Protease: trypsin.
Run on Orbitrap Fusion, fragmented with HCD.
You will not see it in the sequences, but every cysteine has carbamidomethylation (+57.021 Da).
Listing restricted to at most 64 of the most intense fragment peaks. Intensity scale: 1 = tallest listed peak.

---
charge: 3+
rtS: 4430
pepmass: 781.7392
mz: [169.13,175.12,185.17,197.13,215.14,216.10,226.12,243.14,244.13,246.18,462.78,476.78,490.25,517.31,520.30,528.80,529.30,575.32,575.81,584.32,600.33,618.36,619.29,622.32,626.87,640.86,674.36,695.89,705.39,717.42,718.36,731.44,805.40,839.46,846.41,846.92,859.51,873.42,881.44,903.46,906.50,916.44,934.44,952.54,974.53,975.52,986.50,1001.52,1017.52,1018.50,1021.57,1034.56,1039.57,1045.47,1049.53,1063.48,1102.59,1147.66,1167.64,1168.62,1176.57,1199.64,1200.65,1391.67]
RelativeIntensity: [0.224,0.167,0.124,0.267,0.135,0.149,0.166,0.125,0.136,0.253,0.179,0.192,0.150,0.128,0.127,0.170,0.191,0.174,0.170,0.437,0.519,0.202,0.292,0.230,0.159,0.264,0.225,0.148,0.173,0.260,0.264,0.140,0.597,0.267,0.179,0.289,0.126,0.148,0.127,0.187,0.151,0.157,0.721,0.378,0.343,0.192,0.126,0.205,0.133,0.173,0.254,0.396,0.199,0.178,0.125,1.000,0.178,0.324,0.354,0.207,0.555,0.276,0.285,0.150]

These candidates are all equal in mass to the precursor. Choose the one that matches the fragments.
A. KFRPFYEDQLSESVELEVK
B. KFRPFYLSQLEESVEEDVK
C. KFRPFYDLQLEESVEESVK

Answer: B

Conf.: almost certain, 99%
Fragment annotation: 215.14 internal LE-CO, 216.10 internal SQ, 243.14 internal LE, 246.18 y2, 476.78 b7^2, 490.25 y4, 520.30 b8^2, 575.32 b9-H2O^2, 575.81 b9-NH3^2, 584.32 b9^2, 640.86 b10^2, 705.39 b11^2, 718.36 y6, 805.40 y7, 839.46 b6, 916.44 y8-H2O, 934.44 y8, 952.54 b7, 1021.57 b8-H2O, 1039.57 b8, 1045.47 y9-H2O, 1049.53 b17^2, 1063.48 y9, 1167.64 b9, 1176.57 y10, 1391.67 y12